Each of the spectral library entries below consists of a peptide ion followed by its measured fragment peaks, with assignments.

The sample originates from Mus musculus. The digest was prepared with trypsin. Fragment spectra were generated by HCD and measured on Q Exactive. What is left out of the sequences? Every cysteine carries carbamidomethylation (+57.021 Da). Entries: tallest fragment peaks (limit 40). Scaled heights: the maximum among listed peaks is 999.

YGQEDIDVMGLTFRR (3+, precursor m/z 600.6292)
129.102 143
136.076 999 immonium Y
147.113 57
148.076 55
175.119 129 y1
186.087 60 internal-GQ
193.097 82 a2
201.123 58 internal-DI-CO
221.092 145 b2
229.119 53 internal-DI
238.118 46
241.081 52
349.150 64 b3
440.745 87 y7^2+
442.206 66
490.278 461 y8^2+
521.264 117
521.598 173
547.792 312 y9^2+
563.305 61
604.333 326 y10^2+
661.848 385 y11^2+
676.387 62
694.377 54
717.360 119 y12-H2O^2+
726.369 457 y12^2+
732.414 87 y6-NH3
778.405 48
781.398 69 y13-H2O^2+
781.888 157 y13-NH3^2+
789.477 71
790.385 92
790.893 109
801.385 69
801.889 84
810.398 121 y14-NH3^2+
818.908 687 y14^2+
863.462 69 y7-NH3
864.452 50
890.516 103
P(correct): 99%